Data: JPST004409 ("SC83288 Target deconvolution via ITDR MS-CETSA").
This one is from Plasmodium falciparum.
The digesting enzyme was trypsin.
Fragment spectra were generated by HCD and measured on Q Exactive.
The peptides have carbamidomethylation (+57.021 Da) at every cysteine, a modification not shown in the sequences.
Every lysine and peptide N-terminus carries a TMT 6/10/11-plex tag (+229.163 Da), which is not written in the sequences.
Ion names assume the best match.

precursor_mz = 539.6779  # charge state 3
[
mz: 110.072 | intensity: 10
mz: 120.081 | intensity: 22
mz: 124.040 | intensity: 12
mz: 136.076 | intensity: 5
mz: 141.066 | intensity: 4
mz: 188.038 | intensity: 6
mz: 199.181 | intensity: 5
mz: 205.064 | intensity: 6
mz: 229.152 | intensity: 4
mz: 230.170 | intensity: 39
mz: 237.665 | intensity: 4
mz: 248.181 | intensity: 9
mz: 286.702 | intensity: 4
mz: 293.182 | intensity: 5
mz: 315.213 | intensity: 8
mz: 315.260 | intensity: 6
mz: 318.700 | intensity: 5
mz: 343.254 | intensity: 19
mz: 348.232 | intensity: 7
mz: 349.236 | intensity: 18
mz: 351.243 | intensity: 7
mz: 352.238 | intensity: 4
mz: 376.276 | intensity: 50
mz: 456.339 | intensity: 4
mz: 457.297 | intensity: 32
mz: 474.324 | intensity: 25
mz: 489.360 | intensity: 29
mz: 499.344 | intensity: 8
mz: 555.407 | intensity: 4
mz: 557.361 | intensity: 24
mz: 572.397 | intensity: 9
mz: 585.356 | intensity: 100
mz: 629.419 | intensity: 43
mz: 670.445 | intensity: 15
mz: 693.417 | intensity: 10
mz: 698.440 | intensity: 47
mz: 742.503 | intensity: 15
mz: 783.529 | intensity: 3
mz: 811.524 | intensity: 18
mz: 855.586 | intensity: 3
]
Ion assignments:
m/z 376.276: y1 +K
m/z 489.360: y2 +L
m/z 318.700: y3++ +M[Oxidation]
m/z 693.417: y4 +G
m/z 343.254: b1 +L
m/z 457.297: b2 +N
m/z 585.356: b3 +Q
m/z 698.440: b4 +I
m/z 811.524: b5 +L
m/z 572.397: y3-CH4SO
m/z 286.702: y3-CH4SO++
m/z 629.419: y4-CH4SO
m/z 742.503: y5-CH4SO
m/z 855.586: y6-CH4SO
m/z 315.260: a1
m/z 557.361: a3
m/z 670.445: a4
m/z 783.529: a5
m/z 205.064: int(GM[Oxidation])
m/z 230.170: whole tag
Sequence: LNQILIGM[Oxidation]LK
P(correct): 99%
Mods: oxidation on M8
Precursor mass error: +1.1 ppm
Matched intensity: 74%
Bond coverage: 9 of 9
Source protein: Uncharacterized protein (PF3D7_1404900, Q8IM45)
Residues: 200-209
Protein's organism: Plasmodium falciparum
Order not shown by the fragments: none